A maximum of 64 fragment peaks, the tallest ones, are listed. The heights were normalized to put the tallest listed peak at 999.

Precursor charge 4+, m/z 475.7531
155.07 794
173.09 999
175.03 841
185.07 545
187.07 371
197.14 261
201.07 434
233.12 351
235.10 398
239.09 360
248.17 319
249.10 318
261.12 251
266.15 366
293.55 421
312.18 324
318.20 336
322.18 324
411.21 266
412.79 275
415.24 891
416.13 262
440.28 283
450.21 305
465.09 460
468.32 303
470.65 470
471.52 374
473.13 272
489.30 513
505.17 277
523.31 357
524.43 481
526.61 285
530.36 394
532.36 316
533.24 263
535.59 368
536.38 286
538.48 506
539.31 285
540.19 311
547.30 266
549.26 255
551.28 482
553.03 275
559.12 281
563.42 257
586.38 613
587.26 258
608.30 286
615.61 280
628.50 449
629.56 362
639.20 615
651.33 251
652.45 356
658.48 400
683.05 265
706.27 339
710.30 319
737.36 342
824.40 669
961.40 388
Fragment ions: y1 +K[Label:13C(6)15N(2)] 155.07, y2 +Y 318.20, y3 +P 415.24, y4 +K[Label:13C(6)15N(2)] 551.28, y6 +GE 737.36, y7 +S 824.40, y7(2+) 412.79, y8 +H 961.40, y12(2+) 706.27, b2 +SS 175.03, b9(2+) 470.65, y3 13C 416.13
Assignment: SSLTTHQAIHSGEK[Label:13C(6)15N(2)]PYK[Label:13C(6)15N(2)]
Estimated probability: 0.99
Precursor error: +0.6 ppm
Matched intensity: 25%
Cleavages seen: 9 of 16
Neutral mass: 1898.983 Da

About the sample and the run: Sampled organism(s): Homo sapiens. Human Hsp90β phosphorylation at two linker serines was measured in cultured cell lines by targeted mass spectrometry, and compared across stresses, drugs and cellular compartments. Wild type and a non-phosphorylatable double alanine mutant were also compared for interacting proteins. The experiment used Orbitrap Fusion as its mass spectrometer. Fragments were measured at unit resolution, so match them within 0.5 m/z.